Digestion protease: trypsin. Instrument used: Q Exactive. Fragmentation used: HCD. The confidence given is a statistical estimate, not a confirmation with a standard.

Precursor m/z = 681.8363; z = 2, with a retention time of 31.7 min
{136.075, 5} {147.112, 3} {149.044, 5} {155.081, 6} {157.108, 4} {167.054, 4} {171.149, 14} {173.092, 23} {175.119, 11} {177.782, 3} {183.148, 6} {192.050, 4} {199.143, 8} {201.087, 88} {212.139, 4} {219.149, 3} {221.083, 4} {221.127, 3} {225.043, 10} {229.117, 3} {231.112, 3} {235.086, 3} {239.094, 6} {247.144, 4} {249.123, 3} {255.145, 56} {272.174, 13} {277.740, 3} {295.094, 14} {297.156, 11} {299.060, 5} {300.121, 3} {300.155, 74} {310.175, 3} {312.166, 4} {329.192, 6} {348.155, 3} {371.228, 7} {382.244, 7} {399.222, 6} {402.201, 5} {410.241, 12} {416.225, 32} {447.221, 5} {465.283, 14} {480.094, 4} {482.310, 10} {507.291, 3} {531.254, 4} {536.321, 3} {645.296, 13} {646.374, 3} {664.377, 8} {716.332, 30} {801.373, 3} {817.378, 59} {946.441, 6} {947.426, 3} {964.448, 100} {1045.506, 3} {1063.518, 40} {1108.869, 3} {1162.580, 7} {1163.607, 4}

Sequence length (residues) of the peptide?
13 amino acid residues.

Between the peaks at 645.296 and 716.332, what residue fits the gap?
Peak-to-peak difference 71.036; matches alanine (A), residue mass 71.037.

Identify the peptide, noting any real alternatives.
VAIDFTASNGDPR - 98%

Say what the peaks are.
y1 175.119, y2 272.174, y6 645.296, y7 716.332, y8 817.378, y9 964.448, b4 399.222, y1-H2O 157.108, y2-NH3 255.145, y9-H2O 946.441, y9-NH3 947.426, a4 371.228, internal AID 300.155, internal AIDF 447.221

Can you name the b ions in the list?
b4.

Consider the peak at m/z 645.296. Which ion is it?
Peak at m/z 645.296, assigned y6: the last 6 residues (SNGDPR), charge 1+.